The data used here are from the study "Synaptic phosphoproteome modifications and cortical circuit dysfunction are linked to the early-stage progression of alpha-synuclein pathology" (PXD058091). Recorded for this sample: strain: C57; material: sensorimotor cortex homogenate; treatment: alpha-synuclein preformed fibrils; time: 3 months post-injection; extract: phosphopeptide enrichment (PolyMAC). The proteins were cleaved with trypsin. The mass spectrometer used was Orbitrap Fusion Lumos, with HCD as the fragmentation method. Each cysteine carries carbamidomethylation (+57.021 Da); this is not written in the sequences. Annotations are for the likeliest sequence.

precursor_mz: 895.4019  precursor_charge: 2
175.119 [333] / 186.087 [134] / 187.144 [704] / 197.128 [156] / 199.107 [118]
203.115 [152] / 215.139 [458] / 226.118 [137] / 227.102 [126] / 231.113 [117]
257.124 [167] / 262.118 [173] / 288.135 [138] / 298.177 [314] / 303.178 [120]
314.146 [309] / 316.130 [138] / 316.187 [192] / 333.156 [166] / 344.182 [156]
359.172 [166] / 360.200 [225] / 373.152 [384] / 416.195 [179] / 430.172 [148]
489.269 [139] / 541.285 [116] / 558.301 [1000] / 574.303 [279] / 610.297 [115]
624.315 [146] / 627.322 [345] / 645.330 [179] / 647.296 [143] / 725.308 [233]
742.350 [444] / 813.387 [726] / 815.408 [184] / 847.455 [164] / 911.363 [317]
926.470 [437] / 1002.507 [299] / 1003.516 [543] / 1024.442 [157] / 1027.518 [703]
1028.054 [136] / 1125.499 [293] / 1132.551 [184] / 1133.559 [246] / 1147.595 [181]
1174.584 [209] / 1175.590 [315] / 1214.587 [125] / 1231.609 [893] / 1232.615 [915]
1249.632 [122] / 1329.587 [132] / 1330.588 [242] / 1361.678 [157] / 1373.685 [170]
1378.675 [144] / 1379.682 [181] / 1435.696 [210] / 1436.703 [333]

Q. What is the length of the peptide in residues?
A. Its length is 17 residues.

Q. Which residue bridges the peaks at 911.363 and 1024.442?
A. They sit 113.079 apart, and that matches leucine or isoleucine (L/I) (residue mass 113.084).

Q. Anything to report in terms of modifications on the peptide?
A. Yes, namely phosphorylation on S12.

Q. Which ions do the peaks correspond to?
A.
* 175.119 = y(1)
* 186.087 = int. QG
* 187.144 = int. TI-CO
* 197.128 = int. TI-H2O
* 199.107 = int. PT
* 215.139 = int. TI
* 257.124 = b(3)
* 262.118 = int. GFG
* 303.178 = y(2)
* 314.146 = b(4)
* 333.156 = int. QGF
* 360.200 = y(3)
* 558.301 = y(5)
* 627.322 = y(6)-H3PO4
* 647.296 = b(7)-H2O
* 725.308 = y(6)
* 742.350 = y(7)-H3PO4
* 813.387 = y(8)-H3PO4
* 911.363 = y(8)
* 926.470 = y(9)-H3PO4
* 1024.442 = y(9)
* 1027.518 = y(10)-H3PO4
* 1125.499 = y(10)
* 1174.584 = y(11)-H3PO4
* 1231.609 = y(12)-H3PO4
* 1232.615 = y(12)-H3PO4 iso1
* 1329.587 = y(12)
* 1378.675 = y(13)-H3PO4
* 1379.682 = y(13)-H3PO4 iso1
* 1435.696 = y(14)-H3PO4
* 1436.703 = y(14)-H3PO4 iso1

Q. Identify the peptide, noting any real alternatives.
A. {"GAQGFGFTIADS[Phospho]PTGQR": "99%"}

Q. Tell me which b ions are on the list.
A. b3 and b4.

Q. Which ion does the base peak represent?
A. That's y(5) at m/z 558.301, in other words the last 5 residues (PTGQR), charge 1+.